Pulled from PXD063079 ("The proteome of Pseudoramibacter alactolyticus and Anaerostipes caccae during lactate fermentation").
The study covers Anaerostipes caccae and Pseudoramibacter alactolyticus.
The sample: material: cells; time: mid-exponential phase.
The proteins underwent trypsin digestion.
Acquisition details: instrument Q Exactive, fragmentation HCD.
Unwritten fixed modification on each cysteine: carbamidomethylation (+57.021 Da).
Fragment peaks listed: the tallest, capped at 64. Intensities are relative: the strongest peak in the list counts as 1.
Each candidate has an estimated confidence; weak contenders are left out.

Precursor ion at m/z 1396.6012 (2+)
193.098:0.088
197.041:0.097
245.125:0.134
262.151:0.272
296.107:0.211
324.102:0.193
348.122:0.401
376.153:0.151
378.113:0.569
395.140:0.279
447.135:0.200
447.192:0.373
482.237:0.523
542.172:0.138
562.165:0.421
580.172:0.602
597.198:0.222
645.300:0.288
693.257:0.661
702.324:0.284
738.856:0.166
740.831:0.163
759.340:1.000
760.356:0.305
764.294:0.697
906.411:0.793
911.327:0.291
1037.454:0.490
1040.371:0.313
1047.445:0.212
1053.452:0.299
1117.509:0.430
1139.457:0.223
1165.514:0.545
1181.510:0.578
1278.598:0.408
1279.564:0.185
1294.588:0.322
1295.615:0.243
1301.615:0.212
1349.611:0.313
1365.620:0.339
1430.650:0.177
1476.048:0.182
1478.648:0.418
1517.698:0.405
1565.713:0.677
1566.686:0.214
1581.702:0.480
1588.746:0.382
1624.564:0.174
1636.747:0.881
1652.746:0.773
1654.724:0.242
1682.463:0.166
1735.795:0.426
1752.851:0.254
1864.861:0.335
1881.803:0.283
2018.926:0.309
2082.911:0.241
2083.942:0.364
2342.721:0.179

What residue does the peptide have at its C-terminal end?
Arginine, R.

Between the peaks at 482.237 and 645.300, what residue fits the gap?
The gap is 163.063, which matches tyrosine (Y), residue mass 163.063.

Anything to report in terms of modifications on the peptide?
Yes, modified as follows: oxidation on M8.

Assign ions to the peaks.
y2-NH3+: 245.13
y2+: 262.15
a2+: 296.11
b2+: 324.10
AM(ox)E internal: 348.12
M(ox)EV internal: 376.15
b3+: 395.14
DIAM(ox) internal: 447.19
y4+: 482.24
b5+: 597.20
y5+: 645.30
y6+: 702.32
y7+: 759.34
y8+: 906.41
y9+: 1037.45
y10+: 1165.51
y11+: 1278.60
y12+: 1349.61
y14+: 1565.71
y15+: 1636.75
y16+: 1735.80
y17+: 1864.86
y19-CH4SO+: 2018.93
y19+: 2082.91

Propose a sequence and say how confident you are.
CYASDIAM(ox)EVASEAIQMFGGYGYSR (0.99)